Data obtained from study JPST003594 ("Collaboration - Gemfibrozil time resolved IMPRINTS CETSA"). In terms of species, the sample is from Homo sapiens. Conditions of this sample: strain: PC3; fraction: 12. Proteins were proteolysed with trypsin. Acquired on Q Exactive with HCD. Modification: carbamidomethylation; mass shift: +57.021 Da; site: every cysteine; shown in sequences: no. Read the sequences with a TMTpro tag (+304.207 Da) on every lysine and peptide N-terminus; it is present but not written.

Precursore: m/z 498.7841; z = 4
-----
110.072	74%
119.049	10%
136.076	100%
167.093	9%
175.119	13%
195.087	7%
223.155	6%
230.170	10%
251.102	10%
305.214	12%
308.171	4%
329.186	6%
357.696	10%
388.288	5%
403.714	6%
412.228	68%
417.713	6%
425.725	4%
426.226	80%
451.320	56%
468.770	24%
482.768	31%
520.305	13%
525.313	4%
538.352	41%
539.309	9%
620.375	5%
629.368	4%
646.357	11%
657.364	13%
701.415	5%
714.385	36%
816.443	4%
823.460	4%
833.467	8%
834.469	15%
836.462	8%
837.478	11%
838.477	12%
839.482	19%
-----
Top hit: TNHGHILVDYSK (confidence 99%)
Modifications: only the fixed ones
Elemental formula: C77[13C]14H144N20[15N]4O25
Monoisotopic mass: 1991.1086 Da
Backbone bonds with an ion: 10 of 11
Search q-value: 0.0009
Protein match: Glucose-6-phosphate isomerase (GPI, P06744)
Organism: Homo sapiens
Residues the ladder does not order: T1-N2
Peak identities:
- 136.076: immonium Y
- 426.226: b5^2+
- 110.072: immonium H
- 451.320: y1
- 538.352: y2
- 714.385: b4
- 482.768: b6^2+
- 657.364: b3
- 520.305: b2
- 305.214: cleaved tag
- 646.357: b9^2+
- 357.696: b4^2+
- 251.102: int YS
- 539.309: b7^2+
- 167.093: int HG-CO
- 195.087: int HG
- 329.186: b3^2+
- 417.713: b5-NH3^2+
- 701.415: y3
- 308.171: int GHI
- 629.368: a3
- 816.443: y4